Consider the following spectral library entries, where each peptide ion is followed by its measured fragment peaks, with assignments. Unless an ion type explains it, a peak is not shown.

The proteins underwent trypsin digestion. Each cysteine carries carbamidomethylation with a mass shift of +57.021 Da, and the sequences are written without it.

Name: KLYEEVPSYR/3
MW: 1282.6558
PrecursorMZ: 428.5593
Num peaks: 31
102.056 8 imm(E)
136.076 11 imm(Y)
157.098 6 internal PS-28
158.092 4 y1-17
175.119 23 y1
185.093 3 internal PS
214.192 1 a2
241.082 4 internal EE-18
242.187 2 b2
259.093 1 internal EE
261.637 36 y4^2
265.119 2 internal YE-28
293.114 5 internal YE
321.157 4 y2-17
338.181 7 y2
387.243 2 b3-18
405.249 4 b3
406.195 1 internal LYE
407.207 1 y3-18
408.190 2 y3-17
422.155 10 internal YEE
425.214 31 y3
505.241 6 y4-17
516.281 4 b4-18
522.267 100 y4
534.292 6 b4
635.338 6 a5
645.325 8 b5-18
663.335 27 b5
734.409 3 a6
762.396 2 b6
Certainty: near certain

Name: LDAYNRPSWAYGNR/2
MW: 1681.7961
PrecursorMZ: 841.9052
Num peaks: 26
136.076 5 imm(Y)
158.093 2 y1-17
175.118 11 y1
229.118 5 b2
272.134 5 y2-17
300.155 7 b3
329.156 6 y3-17
346.185 4 y3
492.219 4 y4-17
505.252 4 internal AYNR
509.246 7 y4
553.774 1 y9^2
580.284 5 y5
610.797 1 y10^2
719.338 5 y12-17^2
727.848 100 y12^2
733.360 10 b6
832.903 9 prec-18^2
833.396 17 prec-17^2
853.393 1 y7
950.446 42 y8
1089.527 3 y9-17
1174.559 6 b10
1203.562 5 y10-17
1337.617 4 b11
1508.691 6 b13
Certainty: near certain

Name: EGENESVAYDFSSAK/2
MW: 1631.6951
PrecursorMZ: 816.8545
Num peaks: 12
129.103 10 y1-18
147.113 14 y1
169.060 12 b2-18
298.101 11 b3-18
301.114 16 internal GEN
392.211 17 y4
539.286 16 y5
541.191 27 b5-18
654.303 22 y6
888.411 100 y8
987.483 27 y9
1074.507 80 y10
Certainty: near certain

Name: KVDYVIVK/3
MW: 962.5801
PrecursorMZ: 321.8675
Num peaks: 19
72.082 100 imm(V)
84.081 77 imm(K-17)
86.097 66 imm(L/I)
88.040 2 imm(D)
129.102 40 y1-18
130.086 34 y1-17
136.076 47 imm(Y)
147.113 63 y1
185.164 26 internal VI-28
200.176 4 a2
213.160 4 internal VI
228.171 7 b2
246.181 30 y2
325.187 8 b3-18
326.173 3 b3-17
343.198 13 b3
359.266 28 y3
478.265 13 a4
506.262 21 b4
Certainty: near certain